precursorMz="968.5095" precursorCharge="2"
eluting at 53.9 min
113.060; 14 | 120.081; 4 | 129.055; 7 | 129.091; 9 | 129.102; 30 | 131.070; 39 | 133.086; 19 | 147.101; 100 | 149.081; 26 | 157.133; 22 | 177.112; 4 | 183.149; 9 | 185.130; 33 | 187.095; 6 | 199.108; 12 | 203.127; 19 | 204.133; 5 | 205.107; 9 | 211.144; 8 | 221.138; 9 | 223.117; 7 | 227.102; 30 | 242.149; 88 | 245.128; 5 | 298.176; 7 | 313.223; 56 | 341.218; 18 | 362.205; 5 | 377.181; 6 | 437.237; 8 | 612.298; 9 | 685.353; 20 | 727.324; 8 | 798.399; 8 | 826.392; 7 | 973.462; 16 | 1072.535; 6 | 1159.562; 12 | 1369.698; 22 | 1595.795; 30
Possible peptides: {"AIGVPEPLSVFVDSYGTGK": "99%"}
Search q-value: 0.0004 | Specificity: one end was not made by the enzyme
Fragment assignments:
b3	242.149
a4	313.223
b2	185.130
y15	1595.795
internal-PE	227.102
y1-H2O	129.102
a2	157.133
y13	1369.698
y13++	685.353
b4	341.218
y9	973.462
internal-PE-CO	199.108
y11	1159.562
y6	612.298
internal-PL-CO	183.149
y15++	798.399
internal-PL	211.144
y7	727.324
internal-PEPL	437.237
internal-PLS	298.176
y8	826.392
y10	1072.535
y2	204.133
y4	362.205
immonium F	120.081

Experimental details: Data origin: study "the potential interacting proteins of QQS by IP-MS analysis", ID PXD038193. This one is from Arabidopsis thaliana. Experimental condition: material: anthers; time: flower stage 12-15; genotype: QQS overexpression (35S:QQS-GFP); extract: anti-GFP immunoprecipitation. Digested with trypsin. Fragment spectra were generated by HCD and measured on LTQ.